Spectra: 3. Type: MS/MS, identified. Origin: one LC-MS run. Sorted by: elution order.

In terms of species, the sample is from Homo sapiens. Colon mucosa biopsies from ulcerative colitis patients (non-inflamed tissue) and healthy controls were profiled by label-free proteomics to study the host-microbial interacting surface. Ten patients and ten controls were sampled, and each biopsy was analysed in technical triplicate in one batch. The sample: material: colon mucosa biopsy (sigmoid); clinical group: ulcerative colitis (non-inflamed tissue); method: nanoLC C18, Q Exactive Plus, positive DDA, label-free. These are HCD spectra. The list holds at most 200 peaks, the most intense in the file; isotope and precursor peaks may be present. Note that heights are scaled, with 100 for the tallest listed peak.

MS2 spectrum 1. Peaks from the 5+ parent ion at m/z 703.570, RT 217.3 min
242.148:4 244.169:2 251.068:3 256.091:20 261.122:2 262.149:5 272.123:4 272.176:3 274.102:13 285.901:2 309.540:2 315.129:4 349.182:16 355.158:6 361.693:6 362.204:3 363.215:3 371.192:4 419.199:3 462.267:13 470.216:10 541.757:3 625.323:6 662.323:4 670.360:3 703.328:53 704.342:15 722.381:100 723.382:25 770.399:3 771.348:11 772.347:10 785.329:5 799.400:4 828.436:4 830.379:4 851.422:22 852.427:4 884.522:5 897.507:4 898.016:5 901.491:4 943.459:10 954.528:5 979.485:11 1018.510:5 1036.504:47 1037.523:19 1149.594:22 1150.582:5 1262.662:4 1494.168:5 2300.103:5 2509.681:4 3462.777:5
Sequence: [Carbamyl]-RLILEVHQFSRDASVAEAWLLGQEPYLSSR, probable, 90%
Neutral mass: 3512.814 Da; Order taken from the database: R1-W19, S29-R30
Interpreted peaks: 262.15 y2, 349.18 y3, 462.27 y4, 625.32 y5, 722.38 y6, 361.69 y6^2, 851.42 y7, 979.49 y8, 1036.50 y9, 1149.59 y10, 1262.66 y11, 1018.51 y9-18, 1037.52 y19-18^2, 256.09 DAS-18 internal, 261.12 PY internal, 272.12 AEA internal, 274.10 DAS internal, 315.13 GQE internal, 355.16 QEP internal, 371.19 VAEA internal, 723.38 y6+i, 852.43 y7+i

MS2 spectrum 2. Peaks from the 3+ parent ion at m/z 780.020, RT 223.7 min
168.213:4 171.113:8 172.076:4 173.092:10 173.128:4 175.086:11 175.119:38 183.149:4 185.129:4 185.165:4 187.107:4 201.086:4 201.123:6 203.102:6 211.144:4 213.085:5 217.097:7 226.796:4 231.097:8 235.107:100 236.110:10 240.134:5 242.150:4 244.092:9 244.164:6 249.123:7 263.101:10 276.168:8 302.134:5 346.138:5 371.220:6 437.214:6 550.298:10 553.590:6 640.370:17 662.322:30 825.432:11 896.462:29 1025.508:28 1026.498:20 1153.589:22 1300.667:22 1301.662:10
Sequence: DFTEDQ[Deamidated]TAEFKEAFQLFDR, probable, 85%; alternatively DFTEDQTAEFKEAFQLFDR via the M+1 peak, unlikely, 15%
The extra dalton could be deamidation or an isotope peak.
Neutral mass: 2337.038 Da; Order taken from the database: D1-F2, T3-E9, F14-Q15, F17-D18
Interpreted peaks (top candidate): 175.12 y1, 437.21 y3, 550.30 y4, 825.43 y6, 896.46 y7, 1025.51 y8, 1153.59 y9, 1300.67 y10, 263.10 b2, 346.14 b3-18, 235.11 a2, 173.09 TA internal, 201.09 AE internal, 203.10 TE-28 internal, 213.09 TE-18 internal, 231.10 TE internal, 242.15 QL internal, 249.12 FT internal, 276.17 FK internal, 302.13 Q[Deamidated]TA internal, 236.11 a2+i, 1301.66 y10+i

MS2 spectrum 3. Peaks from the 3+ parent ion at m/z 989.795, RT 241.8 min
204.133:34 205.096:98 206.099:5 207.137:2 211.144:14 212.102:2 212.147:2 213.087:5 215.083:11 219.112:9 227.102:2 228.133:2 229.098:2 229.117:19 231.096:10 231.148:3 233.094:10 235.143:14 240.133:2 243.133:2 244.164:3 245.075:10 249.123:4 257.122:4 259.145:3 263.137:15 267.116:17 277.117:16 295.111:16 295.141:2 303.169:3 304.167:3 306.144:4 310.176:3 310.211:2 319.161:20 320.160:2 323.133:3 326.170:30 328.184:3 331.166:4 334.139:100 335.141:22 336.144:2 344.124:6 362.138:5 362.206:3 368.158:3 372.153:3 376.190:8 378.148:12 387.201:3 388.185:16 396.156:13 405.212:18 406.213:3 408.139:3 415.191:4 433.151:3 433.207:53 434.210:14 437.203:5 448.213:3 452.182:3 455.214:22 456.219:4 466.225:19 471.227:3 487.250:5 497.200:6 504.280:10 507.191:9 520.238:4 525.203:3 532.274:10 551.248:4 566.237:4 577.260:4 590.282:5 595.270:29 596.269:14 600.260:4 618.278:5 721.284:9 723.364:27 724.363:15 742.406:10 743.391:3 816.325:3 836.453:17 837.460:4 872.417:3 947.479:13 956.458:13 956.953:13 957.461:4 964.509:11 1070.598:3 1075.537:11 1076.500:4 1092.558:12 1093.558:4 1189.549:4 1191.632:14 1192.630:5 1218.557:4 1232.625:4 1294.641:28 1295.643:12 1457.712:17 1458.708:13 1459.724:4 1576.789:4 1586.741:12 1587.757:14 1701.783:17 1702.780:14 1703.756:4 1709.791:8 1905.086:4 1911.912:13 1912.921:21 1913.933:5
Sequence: FEVIYMSEPIDEYC[Carbamidomethyl]VQQLKEFDGK, probable, 90%
Neutral mass: 2966.363 Da; Order taken from the database: F1-E2, I4-C14, G23-K24
Interpreted peaks: 204.13 y2, 319.16 y3, 466.23 y4, 595.27 y5, 723.36 y6, 836.45 y7, 964.51 y8, 1092.56 y9, 1191.63 y10, 277.12 b2, 376.19 b3, 448.21 y4-18, 577.26 y5-18, 947.48 y8-17, 1075.54 y9-17, 249.12 a2, 326.17 PID internal, 387.20 KEF-18 internal, 405.21 KEF internal, 408.14 DEY internal, 455.21 EPID internal, 520.24 KEFD internal, 618.28 PIDEY internal, 406.21 KEF internal+i, 456.22 EPID internal+i, 596.27 y5+i, 724.36 y6+i, 837.46 y7+i, 1093.56 y9+i, 1192.63 y10+i